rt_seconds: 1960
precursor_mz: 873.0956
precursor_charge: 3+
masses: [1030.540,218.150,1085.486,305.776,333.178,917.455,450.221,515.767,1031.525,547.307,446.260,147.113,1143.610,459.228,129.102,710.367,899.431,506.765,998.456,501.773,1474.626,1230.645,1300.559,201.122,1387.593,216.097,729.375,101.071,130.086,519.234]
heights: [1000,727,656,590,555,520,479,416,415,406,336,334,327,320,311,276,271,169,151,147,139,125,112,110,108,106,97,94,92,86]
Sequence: [Carbamidomethyl]-GM[Oxidation]TRPLSTLISSSQSC[Carbamidomethyl]QYTLDAK, probability 70%
Fragment matches: {"b(9)": 1030.540, "y(2)": 218.150, "y(9)": 1085.486, "y(3)": 333.178, "b(8)": 917.455, "b(8)-H2O++": 450.221, "b(9)++": 515.767, "y(5)": 547.307, "y(4)": 446.260, "y(1)": 147.113, "b(10)": 1143.610, "b(8)++": 459.228, "y(1)-H2O": 129.102, "y(6)": 710.367, "b(8)-H2O": 899.431, "b(9)-H2O++": 506.765, "y(8)": 998.456, "y(13)": 1474.626, "b(11)": 1230.645, "y(11)": 1300.559, "y(2)-NH3": 201.122, "y(12)": 1387.593, "internal-SQ": 216.097, "b(6)": 729.375, "imm. Q": 101.071, "y(1)-NH3": 130.086, "b(4)": 519.234}

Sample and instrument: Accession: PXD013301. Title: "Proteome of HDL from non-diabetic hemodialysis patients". Sample: Homo sapiens. Sample conditions: material: HDL from plasma; clinical group: healthy control (potential kidney donor). The peptides come from proteins digested with trypsin. The peptides were measured on Q Exactive.